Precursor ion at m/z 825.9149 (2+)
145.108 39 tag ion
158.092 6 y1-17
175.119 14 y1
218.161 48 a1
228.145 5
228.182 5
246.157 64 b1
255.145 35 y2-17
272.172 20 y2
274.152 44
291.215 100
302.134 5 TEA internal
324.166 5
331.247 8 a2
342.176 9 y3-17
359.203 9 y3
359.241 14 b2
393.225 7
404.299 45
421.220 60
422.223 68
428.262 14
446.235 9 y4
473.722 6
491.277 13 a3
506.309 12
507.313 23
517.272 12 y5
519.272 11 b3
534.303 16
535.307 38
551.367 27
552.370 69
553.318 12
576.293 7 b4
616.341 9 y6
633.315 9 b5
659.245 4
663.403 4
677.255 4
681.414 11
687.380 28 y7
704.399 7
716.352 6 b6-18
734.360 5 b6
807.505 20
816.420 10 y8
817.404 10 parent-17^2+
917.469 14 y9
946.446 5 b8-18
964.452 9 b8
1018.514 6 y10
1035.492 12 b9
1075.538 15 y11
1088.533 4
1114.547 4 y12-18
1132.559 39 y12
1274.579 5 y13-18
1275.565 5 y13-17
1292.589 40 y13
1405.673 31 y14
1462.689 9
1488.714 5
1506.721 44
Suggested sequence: (+144.10)-TLC(+57.02)GGTTEAVASSPR
Certainty: very high, 99%
Other candidates: none close
Formula: C64[13C]3H115N20[15N]O25S
Monoisotopic mass: 1649.8165 Da
Mass error: -0.7 ppm
Explained intensity: 47%
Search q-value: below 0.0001
From protein: IQ domain-containing protein N (Iqcn, A0A1D5RMD1)
Order not fixed by the main ion series: none

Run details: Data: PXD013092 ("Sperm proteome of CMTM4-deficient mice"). The origin of the sample is Mus musculus. Sample details: material: sperm; itraq mix: Cmtm4 knockout and wild type. Peptides were produced with trypsin as the protease. Instrument: Q Exactive.